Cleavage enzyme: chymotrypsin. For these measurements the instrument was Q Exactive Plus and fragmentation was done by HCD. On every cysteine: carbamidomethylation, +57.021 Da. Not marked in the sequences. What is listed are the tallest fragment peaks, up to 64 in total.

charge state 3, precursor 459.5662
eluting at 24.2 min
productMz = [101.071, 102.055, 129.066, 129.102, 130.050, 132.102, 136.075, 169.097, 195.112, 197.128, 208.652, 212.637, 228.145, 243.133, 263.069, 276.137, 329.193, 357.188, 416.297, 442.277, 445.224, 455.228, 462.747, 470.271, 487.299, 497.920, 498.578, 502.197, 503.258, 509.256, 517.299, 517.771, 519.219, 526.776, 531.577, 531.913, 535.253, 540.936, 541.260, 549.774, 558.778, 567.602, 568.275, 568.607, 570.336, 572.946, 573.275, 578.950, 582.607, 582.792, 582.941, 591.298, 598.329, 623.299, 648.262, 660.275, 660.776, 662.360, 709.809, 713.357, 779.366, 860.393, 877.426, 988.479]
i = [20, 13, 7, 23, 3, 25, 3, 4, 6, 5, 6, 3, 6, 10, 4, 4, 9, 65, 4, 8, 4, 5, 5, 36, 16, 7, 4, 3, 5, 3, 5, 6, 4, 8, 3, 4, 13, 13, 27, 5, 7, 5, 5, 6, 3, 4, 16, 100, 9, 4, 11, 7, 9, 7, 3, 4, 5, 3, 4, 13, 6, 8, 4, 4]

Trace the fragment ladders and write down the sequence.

At charge 3+, a precursor m/z of 459.5662 gives a neutral mass of 1375.677 Da.

Stepping through the y ions from the C-terminus, beginning from water plus a proton (19.018):
y1 132.102: +113.084 = L/I
y? 517.299: +385.197 = an unassigned stretch
y? 779.366: +262.067 = tentatively D + M(+15.99), or M + M, order unknown
Gap from the last y ion to MH+: 597.32 = an unassigned stretch

Beginning at a proton (1.007), read the b ions from the N-terminus:
b2 228.145: +227.138 = tentatively A + R, or L/I + N, or Q + V, order unknown
b3 357.188: +129.043 = E
b4 470.271: +113.083 = L/I
b5 598.329: +128.058 = Q
b6 713.357: +115.028 = D
b7 860.393: +147.036 = M(+15.99)
b8 988.479: +128.086 = K
Delta mass, final b ion to full peptide (MH+ minus water): 370.19 = an unassigned stretch

Joining the ladders at b 988.479 and y 132.102: 257.11 = tentatively A + W, or E + Q, order unknown

These singly charged ions give only part of the sequence: [227.138]ELQDM[+15.9949]K[257.11]L. Leu and Ile weigh the same, so both are written L.

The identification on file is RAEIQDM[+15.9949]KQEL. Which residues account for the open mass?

The gap of 227.138 is RA, calculated 227.138.
The gap of 257.11 is QE, calculated 257.101.
The peptide's calculated mass is 1375.677 Da.

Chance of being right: 99%
Peak labels: 101.071 is Q immonium | 102.055 is E immonium | 132.102 is y1 | 228.145 is b2 | 243.133 is y2-H2O | 329.193 is a3 | 357.188 is b3 | 442.277 is a4 | 470.271 is b4 | 517.299 is y4 | 519.219 is internal QDM[+15.9949]K | 549.774 is b9-H2O^2 | 558.778 is b9^2 | 570.336 is a5 | 598.329 is b5 | 623.299 is b10^2 | 713.357 is b6 | 779.366 is y6 | 860.393 is b7 | 988.479 is b8